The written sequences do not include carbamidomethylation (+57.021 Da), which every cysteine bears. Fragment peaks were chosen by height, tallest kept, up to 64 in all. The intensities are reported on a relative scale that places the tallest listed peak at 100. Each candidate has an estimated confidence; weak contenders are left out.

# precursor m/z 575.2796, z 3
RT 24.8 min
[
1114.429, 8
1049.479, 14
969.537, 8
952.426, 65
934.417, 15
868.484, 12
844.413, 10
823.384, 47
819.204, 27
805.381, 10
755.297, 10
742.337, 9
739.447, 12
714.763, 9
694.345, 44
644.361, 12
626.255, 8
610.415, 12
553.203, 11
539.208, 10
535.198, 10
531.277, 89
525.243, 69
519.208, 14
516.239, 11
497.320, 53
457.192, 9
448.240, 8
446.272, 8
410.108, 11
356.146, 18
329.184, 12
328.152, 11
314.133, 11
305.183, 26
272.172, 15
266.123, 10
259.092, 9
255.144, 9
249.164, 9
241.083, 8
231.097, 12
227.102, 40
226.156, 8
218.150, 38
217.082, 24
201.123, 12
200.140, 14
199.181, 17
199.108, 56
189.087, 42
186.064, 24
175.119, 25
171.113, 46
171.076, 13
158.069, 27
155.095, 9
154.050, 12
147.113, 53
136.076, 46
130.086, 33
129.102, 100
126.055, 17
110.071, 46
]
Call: HQASDSETEELPKPR - 99%
Modified residues: none; Chemical formula: C71H114N22O28; Theoretical neutral mass: 1722.8173 Da; Bonds covered: 10 of 14; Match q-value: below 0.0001; From protein: Protein IWS1 homolog (IWS1, G1SMN3); Measured neutral mass: 1722.817 Da; Residues the ladder does not order: H1-Q2, S4-S6, P12-K13
Interpreted peaks:
y4	497.32
imm(H)	110.07
y12++	694.35
y1	175.12
y2	272.17
y6	739.45
y7	868.48
b2	266.12
b7	755.30
y4++	249.16
y2-NH3	255.14
b10	1114.43
y8	969.54
b6	626.26
Likely co-fragmented peptide: TPEEYPESAK/2 at m/z 575.77, with y1 147.11, b2 199.11, y2 218.15, y3 305.18, b3 328.15, b4 457.19, y5 531.28, y7 823.38, y8 952.43, y9 1049.48

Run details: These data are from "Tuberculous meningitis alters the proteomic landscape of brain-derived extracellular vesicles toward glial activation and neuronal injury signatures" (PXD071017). Origin (species): Oryctolagus cuniculus. Conditions of this sample: material: brain-derived extracellular vesicles. Digested with trypsin. Source instrument: Orbitrap Exploris 240.